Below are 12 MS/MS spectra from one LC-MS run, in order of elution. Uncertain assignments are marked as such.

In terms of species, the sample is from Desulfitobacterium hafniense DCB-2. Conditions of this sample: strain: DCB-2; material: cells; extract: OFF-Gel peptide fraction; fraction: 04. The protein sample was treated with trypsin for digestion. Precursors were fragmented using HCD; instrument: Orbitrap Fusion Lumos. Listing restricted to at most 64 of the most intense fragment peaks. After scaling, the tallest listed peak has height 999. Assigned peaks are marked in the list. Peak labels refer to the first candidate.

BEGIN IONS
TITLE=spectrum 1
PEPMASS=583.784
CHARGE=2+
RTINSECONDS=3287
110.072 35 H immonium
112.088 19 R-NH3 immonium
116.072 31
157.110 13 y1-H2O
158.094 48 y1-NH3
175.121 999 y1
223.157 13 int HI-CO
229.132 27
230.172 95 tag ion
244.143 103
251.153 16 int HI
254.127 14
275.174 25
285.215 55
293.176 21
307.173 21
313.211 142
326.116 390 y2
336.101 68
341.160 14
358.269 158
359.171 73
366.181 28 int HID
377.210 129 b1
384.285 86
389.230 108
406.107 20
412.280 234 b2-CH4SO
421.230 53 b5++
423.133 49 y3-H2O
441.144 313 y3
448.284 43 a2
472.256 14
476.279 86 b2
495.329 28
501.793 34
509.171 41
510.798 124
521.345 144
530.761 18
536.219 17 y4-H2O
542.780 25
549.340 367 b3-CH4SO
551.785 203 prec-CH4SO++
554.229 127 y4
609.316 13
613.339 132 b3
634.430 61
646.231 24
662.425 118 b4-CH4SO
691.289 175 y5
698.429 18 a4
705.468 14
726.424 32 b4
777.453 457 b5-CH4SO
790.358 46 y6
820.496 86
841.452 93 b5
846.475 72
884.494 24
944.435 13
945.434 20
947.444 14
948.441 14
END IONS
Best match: [TMT6plex]-M[Oxidation]VHIDC[Trioxidation]R, fairly confident, 90%
Modifications: a TMT 6/10/11-plex tag on the N-terminus, oxidation on M1 and trioxidation on C6; Calculated mass: 1165.5423 Da; Protein: Large ribosomal subunit protein uL2 (rplB, B8G1W9); Protein's organism: Desulfitobacterium hafniense

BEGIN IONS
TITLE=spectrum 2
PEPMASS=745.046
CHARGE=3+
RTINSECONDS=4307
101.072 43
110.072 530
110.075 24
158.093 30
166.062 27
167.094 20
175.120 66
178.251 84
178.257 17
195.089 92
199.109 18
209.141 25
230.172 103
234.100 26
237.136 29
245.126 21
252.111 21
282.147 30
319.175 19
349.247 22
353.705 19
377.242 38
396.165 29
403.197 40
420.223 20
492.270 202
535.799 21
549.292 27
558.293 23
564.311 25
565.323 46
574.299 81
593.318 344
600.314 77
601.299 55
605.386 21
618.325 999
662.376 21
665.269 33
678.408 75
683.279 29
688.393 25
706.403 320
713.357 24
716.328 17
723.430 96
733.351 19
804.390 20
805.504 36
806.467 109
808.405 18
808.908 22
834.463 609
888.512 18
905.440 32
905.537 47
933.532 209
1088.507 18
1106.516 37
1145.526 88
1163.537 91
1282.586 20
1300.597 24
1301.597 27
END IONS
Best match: no reliable match

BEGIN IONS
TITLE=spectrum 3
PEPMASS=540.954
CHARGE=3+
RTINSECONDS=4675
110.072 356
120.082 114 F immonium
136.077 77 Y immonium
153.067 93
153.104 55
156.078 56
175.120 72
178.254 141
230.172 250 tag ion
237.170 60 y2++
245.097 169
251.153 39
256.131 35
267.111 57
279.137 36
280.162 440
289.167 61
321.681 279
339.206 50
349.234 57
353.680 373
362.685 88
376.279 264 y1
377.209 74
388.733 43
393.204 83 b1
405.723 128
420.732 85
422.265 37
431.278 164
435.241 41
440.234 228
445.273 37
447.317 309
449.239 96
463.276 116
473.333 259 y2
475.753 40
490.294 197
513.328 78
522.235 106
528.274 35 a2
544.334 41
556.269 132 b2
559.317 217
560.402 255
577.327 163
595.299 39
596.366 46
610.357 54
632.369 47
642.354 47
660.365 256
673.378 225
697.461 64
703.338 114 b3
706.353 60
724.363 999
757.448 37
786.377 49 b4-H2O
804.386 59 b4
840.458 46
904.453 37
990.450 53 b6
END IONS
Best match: [TMT6plex]-M[Dioxidation]YFTADGTPK[TMT6plex], fairly confident, 90%
Modifications: a TMT 6/10/11-plex tag on the N-terminus, dioxidation on M1 and a TMT 6/10/11-plex tag on K10; Calculated mass: 1619.8271 Da; Protein: Electron-transferring-flavoprotein dehydrogenase (Dhaf_2774, B8FX79); Protein's organism: Desulfitobacterium hafniense

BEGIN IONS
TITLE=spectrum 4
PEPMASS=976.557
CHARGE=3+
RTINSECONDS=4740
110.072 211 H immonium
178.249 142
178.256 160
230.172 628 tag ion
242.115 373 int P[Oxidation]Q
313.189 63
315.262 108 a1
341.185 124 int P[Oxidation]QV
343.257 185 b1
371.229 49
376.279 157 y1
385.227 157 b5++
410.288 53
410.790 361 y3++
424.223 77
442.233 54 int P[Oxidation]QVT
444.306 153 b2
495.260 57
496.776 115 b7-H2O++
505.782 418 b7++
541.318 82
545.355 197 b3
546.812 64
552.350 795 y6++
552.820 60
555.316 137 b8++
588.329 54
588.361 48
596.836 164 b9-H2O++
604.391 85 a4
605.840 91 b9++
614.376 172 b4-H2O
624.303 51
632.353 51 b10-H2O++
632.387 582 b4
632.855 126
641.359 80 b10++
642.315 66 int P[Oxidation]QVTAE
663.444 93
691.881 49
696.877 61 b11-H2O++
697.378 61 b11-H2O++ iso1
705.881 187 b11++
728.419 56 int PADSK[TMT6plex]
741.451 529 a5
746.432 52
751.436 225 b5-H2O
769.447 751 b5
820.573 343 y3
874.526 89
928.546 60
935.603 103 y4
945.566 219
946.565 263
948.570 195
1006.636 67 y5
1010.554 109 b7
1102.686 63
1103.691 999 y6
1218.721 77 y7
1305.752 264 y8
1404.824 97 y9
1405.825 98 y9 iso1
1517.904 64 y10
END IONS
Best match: [TMT6plex]-LTTSHP[Oxidation]QVTAELVSDPADSK[TMT6plex]K[TMT6plex], leaning, 75%

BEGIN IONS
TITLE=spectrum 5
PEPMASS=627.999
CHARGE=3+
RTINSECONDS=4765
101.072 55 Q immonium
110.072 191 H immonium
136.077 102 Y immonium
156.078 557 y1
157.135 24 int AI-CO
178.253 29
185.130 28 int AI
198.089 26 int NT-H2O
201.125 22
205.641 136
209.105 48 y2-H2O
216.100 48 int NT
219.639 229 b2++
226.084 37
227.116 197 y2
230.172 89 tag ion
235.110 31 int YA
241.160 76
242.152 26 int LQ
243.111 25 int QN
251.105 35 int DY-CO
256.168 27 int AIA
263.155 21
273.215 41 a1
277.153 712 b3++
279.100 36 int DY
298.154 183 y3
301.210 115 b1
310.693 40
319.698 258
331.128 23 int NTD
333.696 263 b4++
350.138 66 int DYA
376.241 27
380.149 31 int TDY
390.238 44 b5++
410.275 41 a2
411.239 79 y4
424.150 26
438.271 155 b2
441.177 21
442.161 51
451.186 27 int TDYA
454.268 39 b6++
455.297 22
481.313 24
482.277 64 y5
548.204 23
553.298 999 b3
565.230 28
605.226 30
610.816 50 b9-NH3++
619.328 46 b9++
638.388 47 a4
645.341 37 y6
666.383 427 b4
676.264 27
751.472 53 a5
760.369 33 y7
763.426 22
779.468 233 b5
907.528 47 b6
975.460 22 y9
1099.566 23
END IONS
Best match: [TMT6plex]-AHDLLQNTDYAIAAH, confident, 99%
Modifications: a TMT 6/10/11-plex tag on the N-terminus; Calculated mass: 1880.9584 Da; Protein: Uroporphyrinogen-III decarboxylase-like protein (Dhaf_2640, B8FW54); Protein's organism: Desulfitobacterium hafniense; Peptide ends: one end was not made by the enzyme

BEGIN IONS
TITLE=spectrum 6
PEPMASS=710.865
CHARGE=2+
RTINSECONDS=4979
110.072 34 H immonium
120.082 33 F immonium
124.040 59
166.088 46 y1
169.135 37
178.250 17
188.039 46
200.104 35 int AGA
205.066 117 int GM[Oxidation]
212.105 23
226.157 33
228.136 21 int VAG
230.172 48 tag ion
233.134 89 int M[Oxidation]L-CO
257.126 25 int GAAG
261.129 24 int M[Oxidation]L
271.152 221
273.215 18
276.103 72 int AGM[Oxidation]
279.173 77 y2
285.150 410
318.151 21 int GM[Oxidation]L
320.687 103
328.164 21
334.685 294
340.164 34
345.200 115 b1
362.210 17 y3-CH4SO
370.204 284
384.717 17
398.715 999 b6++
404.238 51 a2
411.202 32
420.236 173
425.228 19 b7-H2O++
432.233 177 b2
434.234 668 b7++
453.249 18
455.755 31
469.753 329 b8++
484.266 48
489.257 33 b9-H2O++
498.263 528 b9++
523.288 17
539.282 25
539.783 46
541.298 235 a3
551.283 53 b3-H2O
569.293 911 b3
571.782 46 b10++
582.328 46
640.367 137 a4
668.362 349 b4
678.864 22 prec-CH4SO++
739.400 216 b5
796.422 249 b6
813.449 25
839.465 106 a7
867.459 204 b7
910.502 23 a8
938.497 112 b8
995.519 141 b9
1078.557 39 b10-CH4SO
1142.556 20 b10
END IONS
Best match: [TMT6plex]-DSHVAGAAGM[Oxidation]LF, confident, 99%
Modifications: a TMT 6/10/11-plex tag on the N-terminus and oxidation on M10; Calculated mass: 1419.7019 Da; Protein: 33 kDa chaperonin (hslO, B8FS68); Protein's organism: Desulfitobacterium hafniense; Peptide ends: one end was not made by the enzyme

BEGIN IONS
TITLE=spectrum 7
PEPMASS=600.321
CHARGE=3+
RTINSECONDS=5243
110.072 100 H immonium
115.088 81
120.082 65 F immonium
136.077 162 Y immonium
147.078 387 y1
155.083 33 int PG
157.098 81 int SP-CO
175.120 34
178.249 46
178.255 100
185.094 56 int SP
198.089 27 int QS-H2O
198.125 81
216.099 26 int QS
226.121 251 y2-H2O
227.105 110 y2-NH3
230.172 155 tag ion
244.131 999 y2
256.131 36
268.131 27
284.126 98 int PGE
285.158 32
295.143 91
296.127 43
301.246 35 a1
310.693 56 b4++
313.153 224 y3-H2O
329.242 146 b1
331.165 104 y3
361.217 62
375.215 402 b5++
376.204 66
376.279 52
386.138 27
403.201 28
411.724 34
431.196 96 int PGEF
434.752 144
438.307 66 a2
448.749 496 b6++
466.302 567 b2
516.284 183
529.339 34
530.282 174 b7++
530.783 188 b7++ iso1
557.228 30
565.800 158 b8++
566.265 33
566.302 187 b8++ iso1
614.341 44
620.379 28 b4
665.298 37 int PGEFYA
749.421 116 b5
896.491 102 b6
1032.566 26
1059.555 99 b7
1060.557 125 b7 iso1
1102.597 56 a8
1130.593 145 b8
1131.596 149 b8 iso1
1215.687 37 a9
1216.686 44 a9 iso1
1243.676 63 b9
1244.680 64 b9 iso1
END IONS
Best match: [TMT6plex]-VHPGEFYALPQSPQ, confident, 99%
Modifications: a TMT 6/10/11-plex tag on the N-terminus; Calculated mass: 1797.9253 Da; Protein: Aspartate--tRNA(Asp/Asn) ligase (aspS, B8FQR6); Protein's organism: Desulfitobacterium hafniense; Peptide ends: one end was not made by the enzyme

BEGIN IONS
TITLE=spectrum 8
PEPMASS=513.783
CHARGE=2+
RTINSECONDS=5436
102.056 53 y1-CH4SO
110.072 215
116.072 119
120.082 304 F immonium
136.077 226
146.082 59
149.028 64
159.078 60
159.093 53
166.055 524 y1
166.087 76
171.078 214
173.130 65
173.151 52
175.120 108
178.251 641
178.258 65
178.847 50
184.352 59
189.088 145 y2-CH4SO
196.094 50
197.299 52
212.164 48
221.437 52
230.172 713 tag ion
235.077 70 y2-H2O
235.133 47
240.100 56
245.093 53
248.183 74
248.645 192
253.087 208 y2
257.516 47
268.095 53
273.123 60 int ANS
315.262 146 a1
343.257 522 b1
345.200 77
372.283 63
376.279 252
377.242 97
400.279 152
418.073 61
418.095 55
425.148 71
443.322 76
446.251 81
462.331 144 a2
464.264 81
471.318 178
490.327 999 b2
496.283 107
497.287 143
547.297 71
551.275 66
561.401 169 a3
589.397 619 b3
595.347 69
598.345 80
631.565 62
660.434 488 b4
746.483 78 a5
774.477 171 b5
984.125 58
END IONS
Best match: [TMT6plex]-LFVANSM[Oxidation], confident, 99%
Modifications: a TMT 6/10/11-plex tag on the N-terminus and oxidation on M7; Calculated mass: 1025.5419 Da; Protein: 2-succinyl-5-enolpyruvyl-6-hydroxy-3-cyclohexene-1-carboxylate synthase (menD, B8FTY8); Protein's organism: Desulfitobacterium hafniense; Peptide ends: one end was not made by the enzyme

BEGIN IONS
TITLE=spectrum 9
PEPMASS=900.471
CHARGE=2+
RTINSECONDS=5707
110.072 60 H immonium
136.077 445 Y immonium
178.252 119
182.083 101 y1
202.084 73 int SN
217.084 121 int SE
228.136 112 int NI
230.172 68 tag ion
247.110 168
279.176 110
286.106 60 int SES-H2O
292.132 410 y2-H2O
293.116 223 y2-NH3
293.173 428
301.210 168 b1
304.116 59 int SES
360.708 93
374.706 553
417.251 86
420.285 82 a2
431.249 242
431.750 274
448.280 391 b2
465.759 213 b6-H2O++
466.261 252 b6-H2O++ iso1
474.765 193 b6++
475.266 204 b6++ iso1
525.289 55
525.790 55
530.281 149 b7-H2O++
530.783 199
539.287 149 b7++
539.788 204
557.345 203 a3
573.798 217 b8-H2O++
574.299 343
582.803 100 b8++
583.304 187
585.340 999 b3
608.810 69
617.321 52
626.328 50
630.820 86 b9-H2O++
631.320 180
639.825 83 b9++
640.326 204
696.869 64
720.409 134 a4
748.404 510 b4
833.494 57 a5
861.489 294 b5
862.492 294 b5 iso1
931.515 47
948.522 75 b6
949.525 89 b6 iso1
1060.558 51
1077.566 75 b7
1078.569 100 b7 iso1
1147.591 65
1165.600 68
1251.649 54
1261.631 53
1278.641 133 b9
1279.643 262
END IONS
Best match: [TMT6plex]-AFHYLSESNIVQY, confident, 99%
Modifications: a TMT 6/10/11-plex tag on the N-terminus; Calculated mass: 1798.9093 Da; Protein: Uroporphyrinogen decarboxylase (URO-D) domain-containing protein (Dhaf_0721, B8FVZ9); Protein's organism: Desulfitobacterium hafniense; Peptide ends: one end was not made by the enzyme

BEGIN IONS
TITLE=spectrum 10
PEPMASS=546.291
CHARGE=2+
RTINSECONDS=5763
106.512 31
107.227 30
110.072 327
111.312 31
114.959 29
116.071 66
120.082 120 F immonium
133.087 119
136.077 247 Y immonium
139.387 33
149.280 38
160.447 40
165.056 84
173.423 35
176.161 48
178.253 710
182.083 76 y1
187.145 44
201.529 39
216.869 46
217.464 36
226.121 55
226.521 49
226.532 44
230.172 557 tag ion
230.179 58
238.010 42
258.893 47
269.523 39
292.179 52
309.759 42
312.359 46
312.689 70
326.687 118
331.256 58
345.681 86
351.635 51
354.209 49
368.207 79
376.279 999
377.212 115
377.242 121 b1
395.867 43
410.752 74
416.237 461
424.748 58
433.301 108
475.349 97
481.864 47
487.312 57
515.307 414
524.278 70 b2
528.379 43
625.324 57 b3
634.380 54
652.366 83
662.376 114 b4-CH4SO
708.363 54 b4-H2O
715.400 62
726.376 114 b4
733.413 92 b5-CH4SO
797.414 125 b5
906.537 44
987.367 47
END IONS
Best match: [TMT6plex]-FM[Oxidation]TTALY, leaning, 80%

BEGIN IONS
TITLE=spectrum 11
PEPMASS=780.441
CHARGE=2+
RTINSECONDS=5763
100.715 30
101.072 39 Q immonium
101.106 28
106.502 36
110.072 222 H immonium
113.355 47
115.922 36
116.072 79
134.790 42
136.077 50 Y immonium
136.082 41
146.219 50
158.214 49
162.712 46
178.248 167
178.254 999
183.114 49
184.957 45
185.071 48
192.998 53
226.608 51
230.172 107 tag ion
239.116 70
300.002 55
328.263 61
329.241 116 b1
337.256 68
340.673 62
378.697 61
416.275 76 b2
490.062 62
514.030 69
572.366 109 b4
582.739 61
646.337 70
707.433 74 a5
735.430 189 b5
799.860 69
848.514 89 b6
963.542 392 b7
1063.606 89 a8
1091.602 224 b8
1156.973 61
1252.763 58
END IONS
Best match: [TMT6plex]-VSVGYLDQHTVL, confident, 99%
Modifications: a TMT 6/10/11-plex tag on the N-terminus; Calculated mass: 1558.8558 Da; Protein: ABC transporter related (Dhaf_3134, B8G096); Protein's organism: Desulfitobacterium hafniense; Peptide ends: one end was not made by the enzyme

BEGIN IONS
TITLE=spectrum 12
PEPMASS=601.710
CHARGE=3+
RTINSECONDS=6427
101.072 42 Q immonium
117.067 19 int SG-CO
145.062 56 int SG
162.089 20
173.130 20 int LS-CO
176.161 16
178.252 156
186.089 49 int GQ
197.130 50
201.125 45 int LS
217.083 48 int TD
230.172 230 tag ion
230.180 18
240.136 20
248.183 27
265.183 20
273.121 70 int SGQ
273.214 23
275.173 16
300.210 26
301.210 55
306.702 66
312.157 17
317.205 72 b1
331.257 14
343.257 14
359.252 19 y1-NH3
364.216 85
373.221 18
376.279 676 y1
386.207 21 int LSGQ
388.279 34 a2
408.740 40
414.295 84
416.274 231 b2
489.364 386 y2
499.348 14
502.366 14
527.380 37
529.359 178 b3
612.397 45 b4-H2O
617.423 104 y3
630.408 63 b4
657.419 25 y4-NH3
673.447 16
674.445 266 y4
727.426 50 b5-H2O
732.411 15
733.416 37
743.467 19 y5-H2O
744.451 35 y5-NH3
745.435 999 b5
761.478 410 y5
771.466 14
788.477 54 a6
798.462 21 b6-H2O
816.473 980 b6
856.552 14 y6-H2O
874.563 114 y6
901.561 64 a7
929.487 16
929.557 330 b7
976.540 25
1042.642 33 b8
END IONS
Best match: [TMT6plex]-SVLTDAILSGQIK[TMT6plex], confident, 99%
Modifications: a TMT 6/10/11-plex tag on the N-terminus and a TMT 6/10/11-plex tag on K13; Calculated mass: 1802.0919 Da; Protein: Carbon monoxide dehydrogenase (Dhaf_2798, B8FXA3); Protein's organism: Desulfitobacterium hafniense; Peptide ends: one end was not made by the enzyme